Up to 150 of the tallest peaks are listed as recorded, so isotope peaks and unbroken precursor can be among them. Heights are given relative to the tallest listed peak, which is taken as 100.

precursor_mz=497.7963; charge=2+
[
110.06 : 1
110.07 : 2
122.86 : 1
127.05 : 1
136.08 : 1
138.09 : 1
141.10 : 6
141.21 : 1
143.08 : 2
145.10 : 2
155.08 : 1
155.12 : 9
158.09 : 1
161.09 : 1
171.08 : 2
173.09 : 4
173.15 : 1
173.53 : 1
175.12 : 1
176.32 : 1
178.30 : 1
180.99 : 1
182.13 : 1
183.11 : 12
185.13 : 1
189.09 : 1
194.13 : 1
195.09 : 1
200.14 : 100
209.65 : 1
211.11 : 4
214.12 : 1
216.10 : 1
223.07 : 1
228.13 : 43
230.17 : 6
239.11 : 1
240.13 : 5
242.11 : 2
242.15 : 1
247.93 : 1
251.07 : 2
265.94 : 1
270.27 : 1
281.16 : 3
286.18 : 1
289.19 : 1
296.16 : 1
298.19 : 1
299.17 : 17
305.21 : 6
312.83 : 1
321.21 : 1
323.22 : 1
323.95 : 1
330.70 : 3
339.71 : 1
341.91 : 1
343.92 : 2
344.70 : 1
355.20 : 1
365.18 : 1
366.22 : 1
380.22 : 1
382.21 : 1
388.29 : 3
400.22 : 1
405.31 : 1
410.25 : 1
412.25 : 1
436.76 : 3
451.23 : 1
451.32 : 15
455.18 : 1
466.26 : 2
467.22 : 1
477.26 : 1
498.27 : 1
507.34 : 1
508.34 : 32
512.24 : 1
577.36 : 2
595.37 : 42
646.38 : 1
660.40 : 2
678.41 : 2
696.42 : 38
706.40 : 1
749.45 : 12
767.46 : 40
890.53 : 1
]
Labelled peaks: 451.32 y1 | 508.34 y2 | 595.37 y3 | 696.42 y4 | 767.46 y5 | 228.13 b2 | 299.17 b3 | 400.22 b4 | 577.36 y3-H2O | 678.41 y4-H2O | 339.71 y4-H2O^2 | 749.45 y5-H2O | 211.11 b2-NH3 | 281.16 b3-H2O | 382.21 b4-H2O | 200.14 a2 | 145.10 int AT-CO | 155.08 int AT-H2O | 161.09 int TS-CO | 171.08 int TS-H2O | 173.09 int AT | 185.13 int IA | 189.09 int TS | 286.18 int IAT | 305.21 cleaved tag
Best hit: NIATSGK[TMTpro]
Reliability: 0.99
Modifications: a TMTpro tag on K7; Chemical formula: C36[13C]7H76N10[15N]2O14; Calculated mass: 993.5779 Da; Share of listed intensity explained: 79%; Backbone bonds with an ion: 5 of 6; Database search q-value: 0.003; Neutral mass: 993.578 Da

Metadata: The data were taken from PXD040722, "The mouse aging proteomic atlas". Sample from Mus musculus. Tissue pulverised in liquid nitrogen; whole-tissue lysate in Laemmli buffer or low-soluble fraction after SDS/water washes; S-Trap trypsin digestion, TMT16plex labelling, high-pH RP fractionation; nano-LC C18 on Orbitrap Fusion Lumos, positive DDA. Sample details: strain: C57BL/6J; genotype: wild type; mixed in run: ages 6, 15, 24 and 30 months. For digestion, trypsin was used. Measured on Orbitrap Fusion Lumos.